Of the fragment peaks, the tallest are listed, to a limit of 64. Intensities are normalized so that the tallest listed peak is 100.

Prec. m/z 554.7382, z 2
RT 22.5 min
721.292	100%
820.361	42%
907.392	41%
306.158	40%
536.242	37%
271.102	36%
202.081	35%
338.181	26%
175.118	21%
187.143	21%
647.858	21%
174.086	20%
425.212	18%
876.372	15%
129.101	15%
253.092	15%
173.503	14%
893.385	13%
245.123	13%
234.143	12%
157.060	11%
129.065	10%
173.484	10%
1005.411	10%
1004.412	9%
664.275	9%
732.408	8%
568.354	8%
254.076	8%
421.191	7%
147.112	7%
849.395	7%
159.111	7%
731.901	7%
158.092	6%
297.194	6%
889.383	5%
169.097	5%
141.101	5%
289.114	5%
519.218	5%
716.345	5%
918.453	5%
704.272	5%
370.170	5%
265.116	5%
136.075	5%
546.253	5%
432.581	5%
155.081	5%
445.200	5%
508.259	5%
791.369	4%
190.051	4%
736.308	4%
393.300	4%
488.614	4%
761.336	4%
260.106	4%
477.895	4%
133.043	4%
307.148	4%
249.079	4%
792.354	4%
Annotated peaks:
mz,ion
175.12,y(1) +R
306.16,y(2) +M
421.19,y(3) +D
664.28,y(5) +QD
721.29,y(6) +G
820.36,y(7) +V
907.39,y(8) +S
202.08,b(2) +NS
289.11,b(3) +S
445.20,b(5) +VG
158.09,y(1)-17
704.27,y(6)-17
889.38,y(8)-18
271.10,b(3)-18
370.17,b(4)-18
174.09,a(2)
Candidate: NSSVGQDDMR
How sure: confident, 99%
Molecular formula: C41H69N15O19S; Calculated mass: 1107.4615 Da; Mass error: +0.3 ppm; Bonds covered: 7 of 9; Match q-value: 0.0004; Protein match: SH3 and PX domain-containing protein 2B (Sh3pxd2b, A2AAY5); Taxon: Mus musculus; Neutral mass: 1107.462 Da; Cleavage: one end was not made by the enzyme; Residues whose order the peaks leave open: N1-S2, Q6-D7

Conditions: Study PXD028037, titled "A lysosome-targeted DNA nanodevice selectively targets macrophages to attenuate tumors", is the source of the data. Biological source: Mus musculus. The enzyme used for digestion was trypsin. Instrument = Orbitrap Fusion Lumos; fragmentation = HCD.